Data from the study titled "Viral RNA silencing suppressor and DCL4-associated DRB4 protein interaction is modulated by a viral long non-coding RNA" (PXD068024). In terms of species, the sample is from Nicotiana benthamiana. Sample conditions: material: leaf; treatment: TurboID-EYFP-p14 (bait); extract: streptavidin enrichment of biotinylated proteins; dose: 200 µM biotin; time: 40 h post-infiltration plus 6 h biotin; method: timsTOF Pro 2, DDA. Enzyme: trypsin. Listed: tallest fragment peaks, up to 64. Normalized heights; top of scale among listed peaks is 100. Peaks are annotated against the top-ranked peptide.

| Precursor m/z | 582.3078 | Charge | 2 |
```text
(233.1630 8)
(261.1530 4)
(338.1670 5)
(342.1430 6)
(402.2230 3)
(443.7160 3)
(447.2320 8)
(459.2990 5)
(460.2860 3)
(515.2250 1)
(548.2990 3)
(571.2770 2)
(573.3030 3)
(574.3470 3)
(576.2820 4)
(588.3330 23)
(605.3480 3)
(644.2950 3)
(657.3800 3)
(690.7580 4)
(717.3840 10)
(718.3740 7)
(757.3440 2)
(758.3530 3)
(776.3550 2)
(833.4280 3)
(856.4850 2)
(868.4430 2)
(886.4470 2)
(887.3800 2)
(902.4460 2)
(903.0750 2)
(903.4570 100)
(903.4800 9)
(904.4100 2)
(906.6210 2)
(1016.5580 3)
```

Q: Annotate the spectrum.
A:
  233.1630 a(2)
  443.7160 y(8)-17^2
  447.2320 b(3)
  459.2990 y(5)
  573.3030 precursor-18^2
  576.2820 b(4)
  588.3330 y(6)
  717.3840 y(7)
  886.4470 y(8)-17
  903.4570 y(8)
  904.4100 b(8)
  1016.5580 y(9)

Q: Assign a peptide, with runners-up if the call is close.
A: FIWEEGAAIK
Estimated probability: 99%

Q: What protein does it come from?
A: 5-oxoprolinase (LOC104235860, A0A1U7X7C9, Nicotiana sylvestris), residues 877 to 886; the same sequence is also encoded elsewhere (other genes: 2).